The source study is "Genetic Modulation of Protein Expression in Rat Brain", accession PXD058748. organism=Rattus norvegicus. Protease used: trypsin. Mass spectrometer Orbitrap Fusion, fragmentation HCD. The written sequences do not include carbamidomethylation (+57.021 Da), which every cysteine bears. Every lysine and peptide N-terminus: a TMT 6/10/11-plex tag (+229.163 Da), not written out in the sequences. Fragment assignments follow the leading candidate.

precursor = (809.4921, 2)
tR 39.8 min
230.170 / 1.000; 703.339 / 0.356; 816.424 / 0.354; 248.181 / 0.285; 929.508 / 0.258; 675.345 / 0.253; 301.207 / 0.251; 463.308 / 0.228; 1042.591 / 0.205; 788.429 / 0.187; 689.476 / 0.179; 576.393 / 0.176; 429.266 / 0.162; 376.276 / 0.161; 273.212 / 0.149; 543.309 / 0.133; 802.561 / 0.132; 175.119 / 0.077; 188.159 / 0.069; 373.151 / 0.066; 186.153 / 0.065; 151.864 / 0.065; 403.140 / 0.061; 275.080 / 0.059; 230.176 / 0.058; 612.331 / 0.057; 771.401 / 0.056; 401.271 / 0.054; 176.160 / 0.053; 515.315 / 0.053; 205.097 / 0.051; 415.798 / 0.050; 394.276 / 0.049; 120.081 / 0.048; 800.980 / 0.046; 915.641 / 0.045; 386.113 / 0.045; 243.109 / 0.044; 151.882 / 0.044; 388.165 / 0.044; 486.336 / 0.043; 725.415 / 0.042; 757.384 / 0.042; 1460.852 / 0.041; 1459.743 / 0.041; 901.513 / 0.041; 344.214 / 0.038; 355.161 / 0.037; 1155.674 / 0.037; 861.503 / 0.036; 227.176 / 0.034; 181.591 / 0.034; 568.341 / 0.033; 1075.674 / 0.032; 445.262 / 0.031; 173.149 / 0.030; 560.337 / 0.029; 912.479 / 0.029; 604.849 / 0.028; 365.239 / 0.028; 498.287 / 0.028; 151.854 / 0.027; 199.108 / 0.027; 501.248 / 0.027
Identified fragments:
mz,ion
227.18,int. II
230.17,cleaved tag
243.11,int. QN
273.21,a1
275.08,int. NC
301.21,b1
376.28,y1
388.17,int. NCI
401.27,a2
403.14,int. QNC
429.27,b2
463.31,y2
501.25,int. NCII
515.32,a3
543.31,b3
576.39,y3
675.35,a4
689.48,y4
703.34,b4
788.43,a5
800.98,p-NH3++
802.56,y5
816.42,b5
901.51,a6
912.48,b6-NH3
915.64,y6
929.51,b6
1042.59,b7
1075.67,y7
1155.67,b8
Proposed peptides:
- AQNCIILLSK (prob. 99%)
Formula: C66[13C]8H130N16[15N]2O19S; Calculated monoisotopic mass: 1616.9689 Da; Error: +0.4 ppm; Explained intensity: 73%; Bond coverage: 9 of 9; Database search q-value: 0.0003; Observed mass: 1616.970 Da; Residues the ladder does not order: none